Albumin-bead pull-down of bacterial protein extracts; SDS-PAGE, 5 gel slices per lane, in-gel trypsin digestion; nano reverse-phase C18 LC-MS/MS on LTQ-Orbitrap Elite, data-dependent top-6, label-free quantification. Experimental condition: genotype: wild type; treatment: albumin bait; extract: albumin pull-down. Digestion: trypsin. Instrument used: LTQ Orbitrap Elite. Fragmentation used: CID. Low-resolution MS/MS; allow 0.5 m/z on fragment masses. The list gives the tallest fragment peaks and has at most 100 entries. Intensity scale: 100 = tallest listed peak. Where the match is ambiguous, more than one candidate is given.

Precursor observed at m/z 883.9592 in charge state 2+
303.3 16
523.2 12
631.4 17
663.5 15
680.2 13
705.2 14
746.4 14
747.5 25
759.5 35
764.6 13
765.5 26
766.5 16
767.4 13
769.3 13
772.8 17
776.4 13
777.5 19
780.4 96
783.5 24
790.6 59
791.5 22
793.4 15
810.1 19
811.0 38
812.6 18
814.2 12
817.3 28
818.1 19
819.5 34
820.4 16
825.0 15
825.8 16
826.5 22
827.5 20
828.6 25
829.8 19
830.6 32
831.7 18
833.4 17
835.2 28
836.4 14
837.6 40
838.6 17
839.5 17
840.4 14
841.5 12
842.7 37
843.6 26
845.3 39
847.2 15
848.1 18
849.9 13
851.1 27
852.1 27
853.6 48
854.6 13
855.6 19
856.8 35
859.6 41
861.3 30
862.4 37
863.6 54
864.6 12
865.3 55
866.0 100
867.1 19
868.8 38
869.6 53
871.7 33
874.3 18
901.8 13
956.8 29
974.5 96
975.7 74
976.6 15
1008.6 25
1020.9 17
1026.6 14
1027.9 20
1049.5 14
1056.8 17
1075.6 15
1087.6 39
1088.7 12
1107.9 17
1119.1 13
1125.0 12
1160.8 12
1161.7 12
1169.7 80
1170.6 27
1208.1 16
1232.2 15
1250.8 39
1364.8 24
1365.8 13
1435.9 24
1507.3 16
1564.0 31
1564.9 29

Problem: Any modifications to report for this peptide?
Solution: Yes, the peptide is modified: oxidation on M1.

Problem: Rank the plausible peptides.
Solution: M(+15.99)LAANYLSGAQNTLVGK
Confidence: almost certain, 99%
Alternative assignments: n/a

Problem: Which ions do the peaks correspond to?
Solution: 303.3 (y3); 631.4 (y6); 759.5 (y7); 830.6 (y8); 974.5 (y10); 1087.6 (y11); 1250.8 (y12); 1364.8 (y13); 1435.9 (y14); 680.2 (b6); 793.4 (b7); 1008.6 (b10); 1564.0 (b15); 812.6 (y8-H2O); 663.5 (b6-NH3); 776.4 (b7-NH3); 765.5 (a7); 831.7 (y8 13C); 975.7 (y10 13C); 1088.7 (y11 13C); 1365.8 (y13 13C); 1564.9 (b15 13C)

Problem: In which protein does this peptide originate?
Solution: Methionyl-tRNA formyltransferase (fmt, P64136), residues 292 to 308.

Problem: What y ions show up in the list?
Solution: y3, y6, y7, y8, y10, y11, y12, y13 and y14.